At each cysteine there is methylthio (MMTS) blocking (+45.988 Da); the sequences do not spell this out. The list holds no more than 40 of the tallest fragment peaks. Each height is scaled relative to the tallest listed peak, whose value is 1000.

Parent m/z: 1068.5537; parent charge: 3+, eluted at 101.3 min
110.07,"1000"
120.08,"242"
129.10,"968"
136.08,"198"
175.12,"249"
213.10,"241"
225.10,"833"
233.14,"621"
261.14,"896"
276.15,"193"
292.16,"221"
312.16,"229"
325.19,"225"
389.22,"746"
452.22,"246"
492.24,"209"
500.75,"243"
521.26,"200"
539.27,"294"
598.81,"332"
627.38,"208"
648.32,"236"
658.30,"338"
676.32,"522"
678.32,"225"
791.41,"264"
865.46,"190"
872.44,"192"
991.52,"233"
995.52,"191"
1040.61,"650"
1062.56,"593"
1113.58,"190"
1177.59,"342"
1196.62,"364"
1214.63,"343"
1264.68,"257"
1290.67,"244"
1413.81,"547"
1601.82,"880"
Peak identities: y1 175.12, y4 492.24, y5 678.32, y6 791.41, y8 991.52, y9 1062.56, y10 1177.59, y11 1290.67, y14 1601.82, y15++ 865.46, y17++ 995.52, y22++ 1264.68, b2 225.10, b5 452.22, b7 676.32, b9 872.44, b10++ 500.75, b11 1113.58, b12 1214.63, b7-H2O 658.30, b12-H2O 1196.62, b12-H2O++ 598.81, a7 648.32, internal-YK 292.16, internal-PVQ 325.19, internal-PYK 389.22, Imm-H 110.07, Imm-Y 136.08
Rank 1: HSVGASHPVQLTPYKPDVLDASILWTESR, 99%
PTMs: none
Formula: C144H223N39O44
Cleavages seen: 17 of 28
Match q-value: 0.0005
Neutral mass: 3202.639 Da

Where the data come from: Organism of origin: Solanum tuberosum. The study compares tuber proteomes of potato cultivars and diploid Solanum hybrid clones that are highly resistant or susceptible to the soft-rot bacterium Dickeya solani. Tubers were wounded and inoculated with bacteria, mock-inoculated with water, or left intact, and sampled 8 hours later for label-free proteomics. Experimental condition: material: tuber tissue. The digest was prepared with trypsin. Measurements were performed with Q Exactive as the instrument.